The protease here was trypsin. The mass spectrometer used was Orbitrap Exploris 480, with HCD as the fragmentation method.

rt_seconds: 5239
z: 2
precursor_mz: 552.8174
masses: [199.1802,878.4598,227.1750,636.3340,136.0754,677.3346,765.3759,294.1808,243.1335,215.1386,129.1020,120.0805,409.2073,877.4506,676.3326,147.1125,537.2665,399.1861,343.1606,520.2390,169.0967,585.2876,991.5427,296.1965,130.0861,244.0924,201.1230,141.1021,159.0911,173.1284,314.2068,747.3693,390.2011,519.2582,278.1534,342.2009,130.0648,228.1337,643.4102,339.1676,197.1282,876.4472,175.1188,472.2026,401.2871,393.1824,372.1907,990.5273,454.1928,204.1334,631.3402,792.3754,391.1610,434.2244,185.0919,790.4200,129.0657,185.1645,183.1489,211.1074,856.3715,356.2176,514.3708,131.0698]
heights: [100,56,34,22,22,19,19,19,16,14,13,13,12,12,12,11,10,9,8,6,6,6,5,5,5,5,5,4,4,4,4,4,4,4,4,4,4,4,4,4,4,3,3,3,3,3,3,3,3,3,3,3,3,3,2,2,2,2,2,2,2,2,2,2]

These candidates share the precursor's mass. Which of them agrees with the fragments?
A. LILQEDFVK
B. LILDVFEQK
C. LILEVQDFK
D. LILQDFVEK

Option C, LILEVQDFK.

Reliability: secure, 99%
Peak identities: a2 = 199.1802; y7 = 878.4598; b2 = 227.1750; y5 = 636.3340; y6 = 765.3759; y2 = 294.1808; int(LE) = 243.1335; int(LE-28) = 215.1386; y1-18 = 129.1020; imm F = 120.0805; y3 = 409.2073; y1 = 147.1125; y4 = 537.2665; int(VQD) = 343.1606; y4-17 = 520.2390; y8 = 991.5427; y1-17 = 130.0861; int(QD) = 244.0924; y6-18 = 747.3693; y4-18 = 519.2582; int(LEV) = 342.2009; int(VQ) = 228.1337; int(EVQD) = 472.2026; int(QDF) = 391.1610; int(ILE) = 356.2176